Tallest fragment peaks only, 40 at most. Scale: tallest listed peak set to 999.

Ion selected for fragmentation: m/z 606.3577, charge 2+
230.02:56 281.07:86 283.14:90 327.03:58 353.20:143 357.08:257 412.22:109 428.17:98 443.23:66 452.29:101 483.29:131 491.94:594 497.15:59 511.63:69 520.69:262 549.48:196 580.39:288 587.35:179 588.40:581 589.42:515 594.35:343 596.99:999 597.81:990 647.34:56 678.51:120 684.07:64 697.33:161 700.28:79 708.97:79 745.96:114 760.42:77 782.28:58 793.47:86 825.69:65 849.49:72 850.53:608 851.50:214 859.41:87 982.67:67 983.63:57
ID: NDK(+4.03)GDIIVTTK(+4.03)
ID confidence: 99%
Alternatives: n/a
PTMs: a SILAC label on K3 and a SILAC label on K11 | Precursor error: -0.0 ppm | Matched intensity: 42% | Bond coverage: 8 of 10 | From protein: Exocyst complex component 2 (EXOC2, Q96KP1) | Location: 69-79 | Measured neutral mass: 1210.701 Da
Annotation: 230.02 = b_2, 283.14 = y_5++, 353.20 = y_3, 452.29 = y_4, 491.94 = y_9++, 549.48 = y_10++, 596.99 = p-H2O++, 647.34 = b_6, 678.51 = y_6, 760.42 = b_7, 793.47 = y_7, 850.53 = y_8, 851.50 = y_8 iso1, 859.41 = b_8, 982.67 = y_9

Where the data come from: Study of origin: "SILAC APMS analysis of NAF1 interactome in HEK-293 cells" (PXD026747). Sample organism: Homo sapiens. Affinity purification of GFP-tagged H/ACA RNP proteins (NAF1, NHP2, GAR1) from inducible HEK293 cells with SILAC labelling against control cells without the tagged protein. The aim is to map the interactome and the assembly intermediates of box H/ACA RNPs. Sample details: strain: Flp-In T-REx 293; material: cells; time: 3 h induction. The protein sample was treated with trypsin for digestion. Which instrument? LTQ Orbitrap Elite. The fragment scans are low resolution (about ±0.5 m/z).